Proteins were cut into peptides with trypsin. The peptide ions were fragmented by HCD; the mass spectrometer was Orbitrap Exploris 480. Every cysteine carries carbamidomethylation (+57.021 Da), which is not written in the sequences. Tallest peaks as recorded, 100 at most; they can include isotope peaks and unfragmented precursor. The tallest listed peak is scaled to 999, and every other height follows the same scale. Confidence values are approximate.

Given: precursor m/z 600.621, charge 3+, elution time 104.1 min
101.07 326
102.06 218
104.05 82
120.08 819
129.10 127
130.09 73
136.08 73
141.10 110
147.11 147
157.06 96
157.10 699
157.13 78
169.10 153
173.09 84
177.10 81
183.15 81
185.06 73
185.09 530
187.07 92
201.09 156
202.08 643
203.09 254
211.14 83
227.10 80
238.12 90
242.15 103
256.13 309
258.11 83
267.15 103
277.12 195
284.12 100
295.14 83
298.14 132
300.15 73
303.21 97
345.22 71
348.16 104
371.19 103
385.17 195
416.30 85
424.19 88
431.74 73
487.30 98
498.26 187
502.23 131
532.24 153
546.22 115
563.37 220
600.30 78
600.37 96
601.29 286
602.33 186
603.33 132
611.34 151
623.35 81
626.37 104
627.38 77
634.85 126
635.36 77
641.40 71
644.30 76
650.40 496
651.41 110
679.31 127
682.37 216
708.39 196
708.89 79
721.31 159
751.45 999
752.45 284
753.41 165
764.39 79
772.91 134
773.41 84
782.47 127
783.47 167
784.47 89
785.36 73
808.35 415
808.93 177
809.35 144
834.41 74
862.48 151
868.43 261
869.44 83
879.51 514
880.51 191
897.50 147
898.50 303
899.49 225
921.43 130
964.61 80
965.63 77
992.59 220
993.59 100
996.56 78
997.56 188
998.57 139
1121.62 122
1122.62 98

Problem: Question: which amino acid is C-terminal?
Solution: Residue: lysine (K).

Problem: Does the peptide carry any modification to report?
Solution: Negative.

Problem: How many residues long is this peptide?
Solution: Residue count: 17.

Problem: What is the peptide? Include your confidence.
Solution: MAGELPEGFDAAISTYK
How sure: 0.99

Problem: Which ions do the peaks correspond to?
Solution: 120.08 is immonium F, 102.06 is immonium E, 682.37 is y(6), 498.26 is y(4), 753.41 is y(7), 611.34 is y(5), 147.11 is y(1), 502.23 is b(5), 129.10 is y(1)-H2O, 104.05 is immonium M, 130.09 is y(1)-NH3, 136.08 is immonium Y
Probably co-isolated: SPAEFFELQTSFIRK (3+), giving 185.09 is b(2), 256.13 is b(3), 303.21 is y(2), 385.17 is b(4), 416.30 is y(3), 532.24 is b(5), 563.37 is y(4), 650.40 is y(5), 679.31 is b(6), 751.45 is y(6), 808.35 is b(7), 879.51 is y(7), 921.43 is b(8), 992.59 is y(8), 1121.62 is y(9)